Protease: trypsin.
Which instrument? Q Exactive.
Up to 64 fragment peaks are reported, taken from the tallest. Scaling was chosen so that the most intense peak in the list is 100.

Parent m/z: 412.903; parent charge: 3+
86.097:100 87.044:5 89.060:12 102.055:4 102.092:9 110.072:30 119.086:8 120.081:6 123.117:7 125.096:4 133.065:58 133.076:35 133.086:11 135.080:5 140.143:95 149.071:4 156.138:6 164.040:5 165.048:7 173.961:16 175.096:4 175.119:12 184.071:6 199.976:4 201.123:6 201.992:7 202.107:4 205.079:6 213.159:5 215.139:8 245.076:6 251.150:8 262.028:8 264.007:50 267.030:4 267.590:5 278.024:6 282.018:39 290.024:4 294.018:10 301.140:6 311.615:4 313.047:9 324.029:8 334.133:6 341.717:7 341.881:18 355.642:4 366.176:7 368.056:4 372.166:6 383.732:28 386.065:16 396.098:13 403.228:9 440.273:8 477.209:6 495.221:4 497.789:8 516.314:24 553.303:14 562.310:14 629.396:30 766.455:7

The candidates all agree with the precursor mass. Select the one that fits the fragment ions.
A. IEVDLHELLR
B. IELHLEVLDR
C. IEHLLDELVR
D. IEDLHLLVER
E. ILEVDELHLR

D, namely IEDLHLLVER. The number of matched b and y ions is 3 for A, 4 for B, 4 for C, 9 for D and 2 for E.

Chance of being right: 99%
Fragment assignments: 86.097 Imm-L/I | 102.055 Imm-E | 110.072 Imm-H | 175.119 y1 | 215.139 a2 | 366.176 internal-DLH | 383.732 y6²⁺ | 403.228 y3 | 440.273 y7²⁺ | 495.221 internal-EDLH | 497.789 y8²⁺ | 516.314 y4 | 553.303 y9-H2O²⁺ | 562.310 y9²⁺ | 629.396 y5 | 766.455 y6